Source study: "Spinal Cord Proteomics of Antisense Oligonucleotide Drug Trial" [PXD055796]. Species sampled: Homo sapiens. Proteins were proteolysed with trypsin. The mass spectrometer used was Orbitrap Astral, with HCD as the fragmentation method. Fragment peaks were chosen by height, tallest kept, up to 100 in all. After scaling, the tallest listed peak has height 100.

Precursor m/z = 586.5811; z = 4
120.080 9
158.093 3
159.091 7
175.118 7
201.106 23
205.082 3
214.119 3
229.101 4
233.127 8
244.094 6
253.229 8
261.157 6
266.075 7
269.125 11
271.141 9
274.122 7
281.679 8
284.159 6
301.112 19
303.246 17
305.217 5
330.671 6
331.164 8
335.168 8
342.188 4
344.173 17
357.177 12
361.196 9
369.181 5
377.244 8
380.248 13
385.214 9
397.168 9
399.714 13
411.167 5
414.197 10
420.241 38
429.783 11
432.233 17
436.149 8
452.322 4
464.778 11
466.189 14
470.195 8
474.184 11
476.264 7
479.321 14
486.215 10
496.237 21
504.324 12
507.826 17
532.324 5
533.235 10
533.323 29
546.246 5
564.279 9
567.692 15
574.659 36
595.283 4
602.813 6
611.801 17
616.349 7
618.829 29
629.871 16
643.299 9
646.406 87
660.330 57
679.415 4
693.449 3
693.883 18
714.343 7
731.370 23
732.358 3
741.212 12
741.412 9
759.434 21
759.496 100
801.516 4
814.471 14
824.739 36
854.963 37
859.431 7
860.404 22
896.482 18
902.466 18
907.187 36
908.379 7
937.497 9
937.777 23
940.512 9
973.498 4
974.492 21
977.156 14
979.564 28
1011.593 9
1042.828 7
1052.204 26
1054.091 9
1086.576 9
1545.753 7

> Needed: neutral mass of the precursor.
In daltons, 2342.295, from (m/z − 1.00728) × 4.

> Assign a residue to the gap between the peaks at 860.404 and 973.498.
The interval measures 113.094 and matches leucine or isoleucine (L/I), residue mass 113.084.

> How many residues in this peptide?
Length: 18 residues.

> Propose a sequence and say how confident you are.
[TMTpro]-DILIVVGNEIIEAPMAWR (99%)

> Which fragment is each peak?
b4 at 759.496, b3 at 646.406, y5 at 660.330, b1 at 420.241, b2 at 533.323, y6 at 731.370, y7 at 860.404, int(GNE) at 301.112, y3 at 432.233, y2-NH3 at 344.173, int(NEI) at 357.177, int(GNEI) at 414.197, int(PMAW) at 486.215, y9 at 1086.576, y5-NH3 at 643.299, int(VGN) at 271.141, y2 at 361.196, y6-NH3 at 714.343, Imm-W at 159.091, y1 at 175.118, y5(2+) at 330.671, intact tag at 305.217, y4-NH3 at 546.246, y8 at 973.498, y1-NH3 at 158.093